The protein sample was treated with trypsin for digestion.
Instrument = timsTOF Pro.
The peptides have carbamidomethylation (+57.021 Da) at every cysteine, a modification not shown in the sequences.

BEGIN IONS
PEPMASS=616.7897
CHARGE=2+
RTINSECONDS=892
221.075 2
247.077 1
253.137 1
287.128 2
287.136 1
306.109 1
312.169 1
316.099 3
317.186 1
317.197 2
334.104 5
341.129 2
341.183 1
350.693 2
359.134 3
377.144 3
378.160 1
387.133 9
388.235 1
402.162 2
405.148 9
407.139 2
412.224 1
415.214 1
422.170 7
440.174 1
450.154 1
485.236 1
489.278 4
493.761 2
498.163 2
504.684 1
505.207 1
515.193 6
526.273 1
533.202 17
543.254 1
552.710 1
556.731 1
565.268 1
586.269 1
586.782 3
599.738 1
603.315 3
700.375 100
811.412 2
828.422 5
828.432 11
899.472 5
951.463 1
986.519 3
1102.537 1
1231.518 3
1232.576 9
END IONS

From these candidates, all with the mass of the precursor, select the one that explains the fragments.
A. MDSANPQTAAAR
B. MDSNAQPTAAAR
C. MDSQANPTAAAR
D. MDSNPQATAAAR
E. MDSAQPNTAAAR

The answer is E.

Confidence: 0.99
Fragment ions:
y7	700.375
b5	533.202
y8	828.432
b4-18	387.133
prec	1232.576
b4	405.148
b5-18	515.193
b3	334.104
y9	899.472
y5	489.278
y6	603.315
y10	986.519
b3-18	316.099
internal-DSAQ	402.162
y10^2+	493.761
y8-17	811.412
y7^2+	350.693
y3	317.197
b2	247.077
y10-17^2+	485.236
y4	388.235
a3	306.109
internal-SAQ	287.136
a5	505.207